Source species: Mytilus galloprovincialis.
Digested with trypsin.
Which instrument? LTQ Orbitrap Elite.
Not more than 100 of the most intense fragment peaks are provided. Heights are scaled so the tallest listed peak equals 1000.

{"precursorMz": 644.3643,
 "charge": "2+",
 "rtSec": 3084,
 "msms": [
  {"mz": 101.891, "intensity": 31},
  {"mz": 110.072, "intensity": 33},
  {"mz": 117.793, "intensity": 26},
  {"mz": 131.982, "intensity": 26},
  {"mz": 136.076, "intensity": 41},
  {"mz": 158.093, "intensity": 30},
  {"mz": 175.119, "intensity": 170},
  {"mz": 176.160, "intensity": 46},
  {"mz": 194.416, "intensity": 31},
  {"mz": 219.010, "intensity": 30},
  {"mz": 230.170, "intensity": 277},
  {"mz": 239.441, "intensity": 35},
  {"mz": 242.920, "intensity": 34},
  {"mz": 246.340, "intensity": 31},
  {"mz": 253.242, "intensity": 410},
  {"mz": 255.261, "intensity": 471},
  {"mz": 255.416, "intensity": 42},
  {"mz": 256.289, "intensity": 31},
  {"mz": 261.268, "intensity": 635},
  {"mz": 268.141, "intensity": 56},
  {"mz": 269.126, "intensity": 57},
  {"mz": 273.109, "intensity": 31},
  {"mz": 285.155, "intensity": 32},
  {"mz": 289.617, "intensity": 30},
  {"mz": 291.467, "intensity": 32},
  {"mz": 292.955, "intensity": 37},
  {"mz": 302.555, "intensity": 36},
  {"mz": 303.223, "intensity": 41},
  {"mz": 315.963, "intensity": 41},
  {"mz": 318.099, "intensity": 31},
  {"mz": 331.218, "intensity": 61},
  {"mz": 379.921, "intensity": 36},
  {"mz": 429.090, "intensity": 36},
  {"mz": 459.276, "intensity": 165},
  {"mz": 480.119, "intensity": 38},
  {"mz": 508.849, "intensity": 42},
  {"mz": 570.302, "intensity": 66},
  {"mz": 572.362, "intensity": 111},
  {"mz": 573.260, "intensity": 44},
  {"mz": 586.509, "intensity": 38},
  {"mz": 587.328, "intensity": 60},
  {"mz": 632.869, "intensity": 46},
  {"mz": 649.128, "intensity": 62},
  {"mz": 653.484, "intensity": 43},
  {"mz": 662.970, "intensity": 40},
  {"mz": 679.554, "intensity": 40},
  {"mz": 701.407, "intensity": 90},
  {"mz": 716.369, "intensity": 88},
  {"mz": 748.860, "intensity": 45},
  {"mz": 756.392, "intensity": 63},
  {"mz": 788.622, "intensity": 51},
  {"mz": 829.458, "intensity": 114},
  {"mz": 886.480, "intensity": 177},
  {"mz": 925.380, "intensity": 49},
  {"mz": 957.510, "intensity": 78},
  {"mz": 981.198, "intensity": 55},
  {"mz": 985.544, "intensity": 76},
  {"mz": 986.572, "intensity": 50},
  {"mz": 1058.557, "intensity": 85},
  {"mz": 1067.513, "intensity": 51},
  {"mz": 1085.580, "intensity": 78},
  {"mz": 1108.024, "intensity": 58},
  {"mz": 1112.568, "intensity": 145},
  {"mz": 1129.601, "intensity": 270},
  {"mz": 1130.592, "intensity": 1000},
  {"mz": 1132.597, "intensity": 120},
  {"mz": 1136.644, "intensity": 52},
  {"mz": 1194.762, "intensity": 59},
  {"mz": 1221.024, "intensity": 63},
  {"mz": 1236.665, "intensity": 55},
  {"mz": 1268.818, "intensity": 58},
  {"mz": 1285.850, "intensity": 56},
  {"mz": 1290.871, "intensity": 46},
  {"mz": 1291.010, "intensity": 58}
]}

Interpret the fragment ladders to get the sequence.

Since the precursor at m/z 644.3643 has charge 2+, its neutral mass is 1286.714 Da.

From the C-terminus, the y series, with water plus one proton (19.018) as its origin:
y1 175.119: +156.101 = R
y(n) 587.328: +412.209 = a stretch that the mass alone does not identify
y(n) 716.369: +129.041 = E
y(n) 957.510: +241.141 = a gap that may be L/I + Q (this step gives no order)
The whole peptide (MH+) lies 330.21 above the last y ion, matching T with the terminal +229.16

b series (read from the N-terminus; start 1.007, a proton):
b1 331.218: +330.211 = T with the terminal +229.16
b2 459.276: +128.058 = Q
b3 572.362: +113.086 = L/I
b4 701.407: +129.045 = E
b5 829.458: +128.051 = Q
b6 886.480: +57.022 = G
b7 985.544: +99.064 = V
Difference between MH+ less water and the last b ion: 284.17 = a gap that may be Q + R (this step gives no order)

The complement of y 175.119 lies 128.07 from b 985.544: Q

The peptide comes out as [TMT6plex]-TQIEQGVQR, calculated mass 1286.715 Da. The steps do not tell L from I, so the letters chosen there are not shown by the ladders.

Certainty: 0.99
Assignments:
158.093 y1-NH3
175.119 y1
230.170 whole tag
303.223 a1
331.218 b1
459.276 b2
570.302 y5-NH3
572.362 b3
587.328 y5
701.407 b4
716.369 y6
829.458 b5
886.480 b6
957.510 y8
985.544 b7